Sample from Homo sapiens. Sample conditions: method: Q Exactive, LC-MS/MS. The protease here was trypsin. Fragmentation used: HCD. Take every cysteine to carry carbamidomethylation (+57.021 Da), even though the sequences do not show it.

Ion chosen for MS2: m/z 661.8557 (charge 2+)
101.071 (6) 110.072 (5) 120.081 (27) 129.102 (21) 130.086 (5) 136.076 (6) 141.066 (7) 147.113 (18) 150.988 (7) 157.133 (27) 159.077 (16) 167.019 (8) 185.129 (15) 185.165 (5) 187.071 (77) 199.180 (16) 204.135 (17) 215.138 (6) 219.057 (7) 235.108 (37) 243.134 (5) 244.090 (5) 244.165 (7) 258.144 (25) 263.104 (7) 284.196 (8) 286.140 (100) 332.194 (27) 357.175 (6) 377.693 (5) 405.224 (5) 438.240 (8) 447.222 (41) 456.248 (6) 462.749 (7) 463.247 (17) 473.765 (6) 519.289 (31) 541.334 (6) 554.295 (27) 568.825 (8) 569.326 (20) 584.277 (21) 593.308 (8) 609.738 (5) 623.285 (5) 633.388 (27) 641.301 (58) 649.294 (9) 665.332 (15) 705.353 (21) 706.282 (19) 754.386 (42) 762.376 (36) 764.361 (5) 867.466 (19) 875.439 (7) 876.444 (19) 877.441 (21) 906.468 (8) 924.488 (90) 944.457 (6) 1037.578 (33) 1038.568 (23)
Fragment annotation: 147.113 (y1 +K), 204.135 (y2 +G), 332.194 (y4 +GA), 447.222 (y5 +N(deam)), 584.277 (y6 +H), 641.301 (y7 +G), 754.386 (y8 +L), 377.693 (y8^2), 867.466 (y9 +L), 924.488 (y10 +G), 462.749 (y10^2), 1037.578 (y11 +L), 519.289 (y11^2), 568.825 (y12^2 +V), 187.071 (b2 +GE), 286.140 (b3 +V), 456.248 (b5 +LG), 569.326 (b6 +L), 129.102 (y1-18), 130.086 (y1-17), 438.240 (b5-18), 159.077 (a2), 258.144 (a3), 541.334 (a6), 284.196 (int. LGL), 110.072 (immonium H)
Rank 1: GEVLGLLGHN(deam)GAGK
Match probability: 65%
Lower-ranked matches: GEVIGLLGHN(deam)GAGK 30%